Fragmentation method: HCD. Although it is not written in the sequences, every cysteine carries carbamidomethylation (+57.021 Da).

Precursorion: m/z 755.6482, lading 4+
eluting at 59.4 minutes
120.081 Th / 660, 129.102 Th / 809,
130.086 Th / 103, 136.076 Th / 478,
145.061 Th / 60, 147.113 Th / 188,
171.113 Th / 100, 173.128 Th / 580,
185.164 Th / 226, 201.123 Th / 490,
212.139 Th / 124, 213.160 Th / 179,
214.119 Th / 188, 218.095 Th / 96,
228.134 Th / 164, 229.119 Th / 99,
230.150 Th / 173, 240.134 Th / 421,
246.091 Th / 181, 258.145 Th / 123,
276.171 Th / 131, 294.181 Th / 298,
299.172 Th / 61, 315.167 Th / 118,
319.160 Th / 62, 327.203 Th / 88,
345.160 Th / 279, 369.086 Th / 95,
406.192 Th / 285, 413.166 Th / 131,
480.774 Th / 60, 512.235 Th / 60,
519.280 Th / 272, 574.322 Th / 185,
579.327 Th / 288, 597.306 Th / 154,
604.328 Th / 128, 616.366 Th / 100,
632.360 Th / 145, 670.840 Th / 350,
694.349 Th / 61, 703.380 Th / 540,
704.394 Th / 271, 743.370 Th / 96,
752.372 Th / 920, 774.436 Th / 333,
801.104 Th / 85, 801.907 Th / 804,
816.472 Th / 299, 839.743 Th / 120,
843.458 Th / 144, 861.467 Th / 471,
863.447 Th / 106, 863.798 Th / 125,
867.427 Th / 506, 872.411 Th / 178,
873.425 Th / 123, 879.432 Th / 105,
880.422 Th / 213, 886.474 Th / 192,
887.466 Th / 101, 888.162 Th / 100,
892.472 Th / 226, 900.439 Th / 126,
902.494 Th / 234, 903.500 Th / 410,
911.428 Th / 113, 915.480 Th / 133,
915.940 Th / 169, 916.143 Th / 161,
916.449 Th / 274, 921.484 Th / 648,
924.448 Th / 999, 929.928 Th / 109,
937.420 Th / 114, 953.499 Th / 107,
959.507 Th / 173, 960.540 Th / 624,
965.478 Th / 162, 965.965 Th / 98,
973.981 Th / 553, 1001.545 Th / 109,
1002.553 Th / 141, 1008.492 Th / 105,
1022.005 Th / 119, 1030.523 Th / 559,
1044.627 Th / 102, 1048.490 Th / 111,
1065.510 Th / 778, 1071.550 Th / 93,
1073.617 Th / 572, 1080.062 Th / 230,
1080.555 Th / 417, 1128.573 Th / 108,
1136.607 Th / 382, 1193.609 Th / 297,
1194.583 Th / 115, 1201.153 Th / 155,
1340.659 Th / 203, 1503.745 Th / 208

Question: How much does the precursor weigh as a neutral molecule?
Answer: 3018.564 Da, which is the difference m/z − 1.00728 multiplied by 4.

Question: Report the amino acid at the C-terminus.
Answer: Lysine, symbol K.

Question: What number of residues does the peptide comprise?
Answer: 26 residues.

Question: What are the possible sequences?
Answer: GSISSSTKLVLVNMVYFKGQWDREFK
Est. probability: 99%

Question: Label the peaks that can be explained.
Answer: 120.081 (imm(F)); 129.102 (y1-H2O); 130.086 (y1-NH3); 136.076 (imm(Y)); 145.061 (b2); 147.113 (y1); 173.128 (internal SI-CO); 185.164 (internal LV-CO); 201.123 (internal SI); 213.160 (internal LV); 214.119 (internal VN); 218.095 (internal NM-CO); 230.150 (a3); 240.134 (b3-H2O); 246.091 (internal NM); 258.145 (b3); 276.171 (y2-H2O); 294.181 (y2); 327.203 (internal LVN); 345.160 (internal VNM); 406.192 (y3-NH3); 480.774 (b10++); 579.327 (y4); 597.306 (y9++); 670.840 (y10++); 694.349 (y5); 743.370 (y11-H2O++); 752.372 (y11++); 801.907 (y12++); 843.458 (b9-H2O); 861.467 (b9); 867.427 (y13++); 880.422 (y6); 892.472 (y22+++); 915.940 (y14-NH3++); 916.449 (y14-NH3++ isotope); 921.484 (y23+++); 924.448 (y14++); 960.540 (b10); 965.478 (y15-NH3++); 973.981 (y15++); 1008.492 (y7); 1022.005 (y16-NH3++); 1030.523 (y16++); 1048.490 (y8-NH3); 1065.510 (y8); 1071.550 (y17-NH3++); 1073.617 (b11); 1080.062 (y17++); 1080.555 (y17++ isotope); 1136.607 (y18++); 1193.609 (y9); 1340.659 (y10); 1503.745 (y11)

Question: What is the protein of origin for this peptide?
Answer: Serpin B13 (SERPINB13, Q9UIV8), residues 167 to 192.

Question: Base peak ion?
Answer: What appears at m/z 924.448 is y14++, namely the last 14 residues (NMVYFKGQWDREFK), charge 2+.

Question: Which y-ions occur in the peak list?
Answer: y1, y2, y4, y5, y6, y7, y8, y9, y10, y11, y12, y13, y14, y15, y16, y17, y18, y22 and y23.